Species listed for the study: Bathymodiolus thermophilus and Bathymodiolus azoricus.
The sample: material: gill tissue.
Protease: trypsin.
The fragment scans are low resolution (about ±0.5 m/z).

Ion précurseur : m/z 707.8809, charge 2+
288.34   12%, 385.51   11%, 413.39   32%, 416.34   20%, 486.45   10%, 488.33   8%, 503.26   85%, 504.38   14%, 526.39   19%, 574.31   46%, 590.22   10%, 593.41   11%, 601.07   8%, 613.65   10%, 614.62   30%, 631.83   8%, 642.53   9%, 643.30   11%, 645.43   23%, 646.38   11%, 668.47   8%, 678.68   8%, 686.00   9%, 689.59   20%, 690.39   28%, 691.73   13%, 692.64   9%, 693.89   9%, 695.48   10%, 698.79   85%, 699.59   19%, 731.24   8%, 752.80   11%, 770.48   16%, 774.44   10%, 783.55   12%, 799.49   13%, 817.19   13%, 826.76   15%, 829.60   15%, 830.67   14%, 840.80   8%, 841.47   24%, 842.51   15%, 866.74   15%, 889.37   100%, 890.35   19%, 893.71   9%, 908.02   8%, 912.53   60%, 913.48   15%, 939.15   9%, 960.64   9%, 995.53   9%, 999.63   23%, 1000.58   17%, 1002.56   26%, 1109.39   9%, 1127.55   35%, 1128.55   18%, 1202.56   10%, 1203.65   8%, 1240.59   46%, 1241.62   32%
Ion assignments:
288.34 y(2) +IR
416.34 y(3) +Q
503.26 y(4) +S
574.31 y(5) +A
645.43 y(6) +A
774.44 y(7) +E
889.37 y(8) +D
1002.56 y(9) +I
413.39 b(4)
526.39 b(5) +I
770.48 b(7) +DE
841.47 b(8) +A
912.53 b(9) +A
999.63 b(10) +S
1127.55 b(11) +Q
1240.59 b(12) +I
698.79 precursor-H2O++
504.38 y(4) iso1
646.38 y(6) iso1
842.51 b(8) iso1
890.35 y(8) iso1
913.48 b(9) iso1
1000.58 b(10) iso1
1128.55 b(11) iso1
1241.62 b(12) iso1
Candidate: AIDLIDEAASQIR (99%)
Modified residues: none
Monoisotopic mass: 1413.7464 Da
Precursor mass error: +0.6 ppm
Bonds covered: 9 of 12
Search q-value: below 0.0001
Measured neutral mass: 1413.747 Da
Order not shown by the fragments: A1-L4